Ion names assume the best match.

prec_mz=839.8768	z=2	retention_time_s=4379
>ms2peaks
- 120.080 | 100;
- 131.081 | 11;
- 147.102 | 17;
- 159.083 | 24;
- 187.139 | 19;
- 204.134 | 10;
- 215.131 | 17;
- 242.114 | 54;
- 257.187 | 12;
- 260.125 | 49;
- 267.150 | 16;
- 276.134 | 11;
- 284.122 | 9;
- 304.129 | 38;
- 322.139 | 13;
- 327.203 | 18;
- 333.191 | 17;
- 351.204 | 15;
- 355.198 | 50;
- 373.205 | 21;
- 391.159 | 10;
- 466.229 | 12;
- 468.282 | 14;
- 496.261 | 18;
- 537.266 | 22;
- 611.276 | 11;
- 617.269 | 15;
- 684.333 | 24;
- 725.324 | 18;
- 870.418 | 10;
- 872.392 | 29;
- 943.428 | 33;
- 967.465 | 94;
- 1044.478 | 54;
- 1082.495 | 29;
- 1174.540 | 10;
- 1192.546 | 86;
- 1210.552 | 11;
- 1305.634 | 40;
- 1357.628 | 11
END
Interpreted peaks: y2 = 204.134, y3 = 351.204, y4 = 466.229, y5 = 537.266, y6 = 684.333, y7 = 870.418, y8 = 967.465, y9 = 1082.495, y10 = 1210.552, y11 = 1357.628, b3 = 322.139, y3-18 = 333.191, y10-18 = 1192.546, b3-18 = 304.129, int. FQ = 276.134, int. FQD = 391.159, int. PWFAD = 617.269, imm. F = 120.080
Ranking: {"SSFFQDPWFADFGK": "99%"}
Mods: none
Chemical formula: C82H103N17O22
Mass error: -4.4 ppm
Bonds covered: 10 of 13
Observed mass: 1677.739 Da

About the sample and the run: Digestion enzyme: trypsin.